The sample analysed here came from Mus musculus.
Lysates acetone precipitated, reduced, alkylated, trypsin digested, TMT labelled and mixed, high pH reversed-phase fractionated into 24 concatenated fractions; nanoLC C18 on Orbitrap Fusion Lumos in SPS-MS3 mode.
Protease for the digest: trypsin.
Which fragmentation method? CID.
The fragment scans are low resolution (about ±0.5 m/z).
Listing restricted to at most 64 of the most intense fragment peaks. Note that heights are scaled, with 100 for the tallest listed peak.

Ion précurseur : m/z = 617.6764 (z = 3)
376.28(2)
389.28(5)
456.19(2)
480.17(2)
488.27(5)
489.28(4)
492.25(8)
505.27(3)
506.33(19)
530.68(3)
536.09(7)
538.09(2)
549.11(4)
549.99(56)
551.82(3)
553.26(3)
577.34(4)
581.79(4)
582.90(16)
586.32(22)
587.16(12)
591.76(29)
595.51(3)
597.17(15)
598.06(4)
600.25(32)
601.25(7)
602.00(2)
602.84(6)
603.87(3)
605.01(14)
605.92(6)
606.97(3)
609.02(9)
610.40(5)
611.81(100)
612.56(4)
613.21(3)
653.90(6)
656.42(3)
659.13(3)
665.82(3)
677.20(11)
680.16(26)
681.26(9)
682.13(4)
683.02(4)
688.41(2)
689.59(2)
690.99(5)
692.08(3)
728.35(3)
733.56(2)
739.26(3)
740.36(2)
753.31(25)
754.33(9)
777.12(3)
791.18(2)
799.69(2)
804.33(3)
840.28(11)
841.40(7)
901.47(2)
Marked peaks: 456.19 = y4 | 753.31 = y7 | 840.28 = y8 | 586.32 = y11++ | 549.11 = b3 | 680.16 = b4 | 506.33 = b7++ | 549.99 = b8++ | 611.81 = parent-H2O+++ | 681.26 = b4 13C | 754.33 = y7 13C | 841.40 = y8 13C
Top hit: [TMT6plex]-TFAMPPHSPSLIAPR
P(correct): 99%
Mods: a TMT 6/10/11-plex tag on the N-terminus
Elemental formula: C82[13C]4H136N21[15N]O21S
Calculated mass: 1850.0076 Da
Intensity explained: 50%
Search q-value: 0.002
Residues whose order the peaks leave open: T1-A3, P5-H7, P9-L11, I12-R15